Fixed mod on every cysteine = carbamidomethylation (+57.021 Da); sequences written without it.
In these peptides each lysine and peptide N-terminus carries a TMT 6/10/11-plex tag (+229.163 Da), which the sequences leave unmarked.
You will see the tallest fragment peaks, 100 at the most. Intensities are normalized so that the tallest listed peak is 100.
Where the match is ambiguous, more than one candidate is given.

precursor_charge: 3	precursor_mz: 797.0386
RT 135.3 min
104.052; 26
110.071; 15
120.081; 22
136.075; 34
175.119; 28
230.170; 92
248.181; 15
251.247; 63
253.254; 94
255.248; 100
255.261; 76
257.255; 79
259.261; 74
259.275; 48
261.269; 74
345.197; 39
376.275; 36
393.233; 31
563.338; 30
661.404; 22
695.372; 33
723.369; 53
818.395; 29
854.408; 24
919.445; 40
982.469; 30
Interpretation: YLGCMQMEDITASEQVER
Match confidence: 90%
Also possible: none in contention
Modifications: only the fixed ones
Formula: C96[13C]4H162N25[15N]O35S3
Calculated monoisotopic mass: 2388.0963 Da
Explained intensity: 37%
Backbone bonds with an ion: 8 of 17
Residues the ladder does not order: L2-G3, M7-I10, A12-E17
Ions assigned:
- imm. M, 104.05
- imm. Y, 136.08
- y1, 175.12
- cleaved tag, 230.17
- b1, 393.23
- b3, 563.34
- a4, 695.37
- b4, 723.37
- y7, 818.40
- b5, 854.41
- y8, 919.45
- b6, 982.47

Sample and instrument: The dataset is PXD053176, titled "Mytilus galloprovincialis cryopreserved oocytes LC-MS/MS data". Sample source (organism): Mytilus galloprovincialis. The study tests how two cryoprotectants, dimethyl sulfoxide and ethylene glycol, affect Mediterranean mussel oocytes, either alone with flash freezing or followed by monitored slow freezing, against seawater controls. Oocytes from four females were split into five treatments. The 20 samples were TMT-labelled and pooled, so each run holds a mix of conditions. The sample: material: oocytes; multiplexed conditions: seawater control, DMSO 1.5 M, ethylene glycol 1.5 M, each cryoprotectant with flash freezing or monitored slow freezing; fraction: 3. Proteolysis: trypsin. Acquisition instrument: LTQ Orbitrap Elite.